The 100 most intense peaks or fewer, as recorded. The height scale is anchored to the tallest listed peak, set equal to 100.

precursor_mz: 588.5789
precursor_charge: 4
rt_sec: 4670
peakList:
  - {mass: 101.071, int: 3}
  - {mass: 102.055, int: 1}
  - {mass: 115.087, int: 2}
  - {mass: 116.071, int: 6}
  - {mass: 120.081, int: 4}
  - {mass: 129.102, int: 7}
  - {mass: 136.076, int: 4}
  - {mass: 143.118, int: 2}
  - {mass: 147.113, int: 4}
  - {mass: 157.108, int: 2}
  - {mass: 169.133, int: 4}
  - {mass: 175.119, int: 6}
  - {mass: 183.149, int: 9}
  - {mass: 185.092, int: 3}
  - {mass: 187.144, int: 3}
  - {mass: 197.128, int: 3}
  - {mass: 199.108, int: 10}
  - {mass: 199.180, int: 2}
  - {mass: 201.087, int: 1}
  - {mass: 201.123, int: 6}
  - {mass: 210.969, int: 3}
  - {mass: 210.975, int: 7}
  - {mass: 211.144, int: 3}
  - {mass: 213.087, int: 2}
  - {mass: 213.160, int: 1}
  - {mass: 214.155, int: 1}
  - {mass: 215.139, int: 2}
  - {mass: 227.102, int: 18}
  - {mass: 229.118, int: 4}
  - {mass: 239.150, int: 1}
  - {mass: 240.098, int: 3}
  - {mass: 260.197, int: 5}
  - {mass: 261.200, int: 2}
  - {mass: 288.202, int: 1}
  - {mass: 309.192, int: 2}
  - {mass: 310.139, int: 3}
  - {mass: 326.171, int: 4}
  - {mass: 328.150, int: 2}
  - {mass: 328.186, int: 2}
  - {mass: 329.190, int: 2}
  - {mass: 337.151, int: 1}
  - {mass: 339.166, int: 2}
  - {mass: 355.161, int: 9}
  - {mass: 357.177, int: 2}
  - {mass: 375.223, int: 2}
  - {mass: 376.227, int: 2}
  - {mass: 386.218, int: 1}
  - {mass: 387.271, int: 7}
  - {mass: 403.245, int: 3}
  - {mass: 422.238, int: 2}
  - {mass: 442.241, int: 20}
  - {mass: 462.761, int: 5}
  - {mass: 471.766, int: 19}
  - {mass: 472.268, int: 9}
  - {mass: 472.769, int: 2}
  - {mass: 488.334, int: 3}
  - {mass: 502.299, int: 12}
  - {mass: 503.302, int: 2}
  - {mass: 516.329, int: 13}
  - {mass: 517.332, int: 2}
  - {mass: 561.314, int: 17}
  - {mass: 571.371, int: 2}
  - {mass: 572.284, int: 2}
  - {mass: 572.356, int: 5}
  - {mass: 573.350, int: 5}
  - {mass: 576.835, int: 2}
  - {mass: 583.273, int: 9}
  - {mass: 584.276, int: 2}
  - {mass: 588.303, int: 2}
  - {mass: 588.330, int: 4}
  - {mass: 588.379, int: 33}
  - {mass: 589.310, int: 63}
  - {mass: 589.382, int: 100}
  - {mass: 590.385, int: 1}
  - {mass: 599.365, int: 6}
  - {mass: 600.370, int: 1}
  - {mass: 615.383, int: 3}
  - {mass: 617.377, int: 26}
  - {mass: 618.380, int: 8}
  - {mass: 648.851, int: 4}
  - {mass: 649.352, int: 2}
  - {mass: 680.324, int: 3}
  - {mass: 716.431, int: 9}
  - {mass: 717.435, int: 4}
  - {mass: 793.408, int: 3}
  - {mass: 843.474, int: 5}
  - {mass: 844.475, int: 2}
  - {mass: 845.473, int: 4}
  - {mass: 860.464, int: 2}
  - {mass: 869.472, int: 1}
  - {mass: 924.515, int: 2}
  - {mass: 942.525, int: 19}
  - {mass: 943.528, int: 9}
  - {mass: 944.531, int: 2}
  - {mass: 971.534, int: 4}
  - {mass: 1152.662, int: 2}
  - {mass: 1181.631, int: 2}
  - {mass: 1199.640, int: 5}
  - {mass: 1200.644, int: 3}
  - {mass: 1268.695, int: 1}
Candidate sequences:
1. RVFLTPEQIDPLPETIDVIR 99%
Chemical formula: C107H175N27O32
Monoisotopic mass: 2350.2896 Da
Error: -1.3 ppm
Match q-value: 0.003
Source protein: Gluconeogenesis factor (mgfK, O06974)
Position in protein: 158-177
Residues the ladder does not order: R1-F3, P6-E7, I9-D10
Ions assigned:
101.071 immonium Q
102.055 immonium E
120.081 b2-NH3 2+
157.108 y1-H2O
175.119 y1
183.149 int PL-CO
185.092 int DP-CO
187.144 int LT-CO
197.128 int LT-H2O
199.108 int TP
201.123 int ID-CO
211.144 int PL
213.087 int DP
213.160 int VI
215.139 int LT
227.102 int PE
229.118 int ID
239.150 b2-NH3
288.202 y2
309.192 b5 2+
310.139 int TPE-H2O
326.171 int IDP
328.150 int TPE
328.186 int IDV
337.151 int PEQ-H2O
355.161 int PEQ
357.177 int QID
386.218 b3-NH3
387.271 y3
403.245 b3
422.238 b7 2+
462.761 y8-H2O 2+
471.766 y8 2+
472.268 y8 2+ isotope
472.769 y8 2+ 2nd isotope
488.334 a4
502.299 y4
503.302 y4 isotope
516.329 b4
517.332 b4 isotope
576.835 y10 2+
583.273 int PEQID
584.276 int PEQID isotope
589.382 a5
590.385 a5 isotope
599.365 b5-H2O
600.370 b5-H2O isotope
615.383 y5
617.377 b5
618.380 b5 isotope
648.851 b11 2+
649.352 b11 2+ isotope
680.324 int PEQIDP
716.431 y6
717.435 y6 isotope
843.474 b7
844.475 b7 isotope
845.473 y7
924.515 y8-H2O
942.525 y8
943.528 y8 isotope
944.531 y8 2nd isotope
971.534 b8
1152.662 y10
1181.631 b10-H2O
1199.640 b10
1200.644 b10 isotope

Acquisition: Species sampled: Bacillus subtilis subsp. subtilis str. 168. Recorded for this sample: strain: 168; material: cell debris (insoluble fraction); treatment: in-cell crosslinking with DSSO; fraction: SCX 6, SEC 7. Protease used: trypsin. Mass spectrometer: Q Exactive HF.